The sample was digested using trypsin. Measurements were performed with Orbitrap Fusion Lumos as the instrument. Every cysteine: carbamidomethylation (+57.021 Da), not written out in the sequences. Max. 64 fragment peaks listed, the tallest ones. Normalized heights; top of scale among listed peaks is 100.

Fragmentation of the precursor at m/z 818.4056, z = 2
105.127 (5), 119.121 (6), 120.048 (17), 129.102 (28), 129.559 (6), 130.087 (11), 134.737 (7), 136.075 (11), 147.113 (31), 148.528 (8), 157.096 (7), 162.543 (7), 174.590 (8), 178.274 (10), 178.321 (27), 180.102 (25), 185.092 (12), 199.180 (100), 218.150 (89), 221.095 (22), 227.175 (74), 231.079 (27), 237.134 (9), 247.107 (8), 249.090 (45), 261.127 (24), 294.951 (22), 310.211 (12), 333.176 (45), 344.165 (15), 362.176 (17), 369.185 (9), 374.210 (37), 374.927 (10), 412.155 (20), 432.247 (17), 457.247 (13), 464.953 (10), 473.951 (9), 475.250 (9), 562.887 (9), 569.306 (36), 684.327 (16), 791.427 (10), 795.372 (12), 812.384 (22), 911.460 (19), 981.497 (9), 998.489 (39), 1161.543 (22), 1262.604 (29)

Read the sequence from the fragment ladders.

The neutral mass of the precursor (m/z 818.4056, 2+) is 1634.797 Da.

Series: y; read from: C-terminus; start: water plus a proton (19.018):
y1 147.113: +128.095 = K
y2 218.150: +71.037 = A
y3 333.176: +115.026 = D
y4 432.247: +99.071 = V
y5 569.306: +137.059 = H
y6 684.327: +115.021 = D
y7 812.384: +128.057 = Q
y8 911.460: +99.076 = V
y9 998.489: +87.029 = S
y10 1161.543: +163.054 = Y
y11 1262.604: +101.061 = T
What is left from the last y ion to MH+: 373.20 = residues not identified by this step

b series | from N-terminus | start H+ (1.007):
b2 227.175: +226.168 = maybe L/I + L/I
b3 374.210: +147.035 = M(+15.99)
b4 475.250: +101.040 = T

From these steps alone: [226.168 Da]M[+15.9949]TYSVQDHVDAK.

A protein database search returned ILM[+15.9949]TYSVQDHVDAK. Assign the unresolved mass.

IL accounts for the 226.168 gap (calc. 226.168).
Whole peptide: calculated 1634.797 Da, measured 1634.797.

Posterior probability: 0.99
Assignments: 199.180 a2, 218.150 y2, 227.175 b2, 333.176 y3, 249.090 internal M[+15.9949]T, 998.489 y9, 374.210 b3, 569.306 y5, 147.113 y1, 1262.604 y11, 129.102 y1-H2O, 231.079 internal M[+15.9949]T-H2O, 261.127 internal LM[+15.9949], 1161.543 y10, 812.384 y7, 221.095 internal M[+15.9949]T-CO, 412.155 internal M[+15.9949]TY, 911.460 y8, 432.247 y4, 362.176 internal LM[+15.9949]T, 684.327 y6, 344.165 internal LM[+15.9949]T-H2O, 457.247 b4-H2O, 310.211 b3-CH4SO, 795.372 y7-NH3, 130.087 y1-NH3, 136.075 Y immonium, 475.250 b4, 237.134 internal HV